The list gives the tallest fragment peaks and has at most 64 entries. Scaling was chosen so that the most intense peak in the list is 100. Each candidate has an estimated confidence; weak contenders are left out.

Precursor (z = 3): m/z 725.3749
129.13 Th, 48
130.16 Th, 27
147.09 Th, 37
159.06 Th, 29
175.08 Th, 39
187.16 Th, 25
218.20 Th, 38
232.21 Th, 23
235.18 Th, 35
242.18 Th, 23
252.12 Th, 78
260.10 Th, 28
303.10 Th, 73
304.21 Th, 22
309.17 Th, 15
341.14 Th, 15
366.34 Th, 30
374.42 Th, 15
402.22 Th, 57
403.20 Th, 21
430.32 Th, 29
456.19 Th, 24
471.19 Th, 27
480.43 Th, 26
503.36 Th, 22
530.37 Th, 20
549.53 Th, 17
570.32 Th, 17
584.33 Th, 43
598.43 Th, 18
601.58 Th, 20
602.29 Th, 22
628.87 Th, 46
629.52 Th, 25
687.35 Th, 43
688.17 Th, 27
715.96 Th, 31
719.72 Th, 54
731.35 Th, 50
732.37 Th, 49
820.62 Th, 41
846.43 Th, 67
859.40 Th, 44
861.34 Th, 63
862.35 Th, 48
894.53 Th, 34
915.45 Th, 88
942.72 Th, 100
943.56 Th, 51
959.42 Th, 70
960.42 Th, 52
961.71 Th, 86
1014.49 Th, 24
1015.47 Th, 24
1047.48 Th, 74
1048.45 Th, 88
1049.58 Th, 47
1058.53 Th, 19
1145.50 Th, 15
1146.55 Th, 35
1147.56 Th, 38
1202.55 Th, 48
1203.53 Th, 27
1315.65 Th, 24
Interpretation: NHGFQFQLGSVIDIDREAK (confidence 0.99)
Elemental formula: C96H148N28O30; Monoisotopic mass: 2173.0916 Da; Precursor mass error: +5.2 ppm; Intensity explained: 38%; Neutral mass: 2173.103 Da; Order taken from the database: F6-Q7, D13-D15, R16-E17
Matched peaks: 252.12 b2, 959.42 y8, 846.43 y7, 719.72 precursor-H2O+++, 960.42 y8 13C, 731.35 b6 or y6, 1202.55 y11, 129.13 y1-H2O, 859.40 b7, 584.33 b5, 687.35 y18+++, 218.20 y2, 147.09 y1, 366.34 b6++ or y6++, 430.32 b7++, 1203.53 y11 13C, 480.43 y8++, 456.19 b4, 1315.65 y12, 1014.49 b18++, 503.36 y4, 602.29 y11++, 1058.53 y9, 309.17 b3, 1145.50 y10

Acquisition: Cleaved with trypsin. MS/MS on Orbitrap Fusion, fragmentation by HCD. Fragment masses are of low resolution, good to about 0.5 m/z.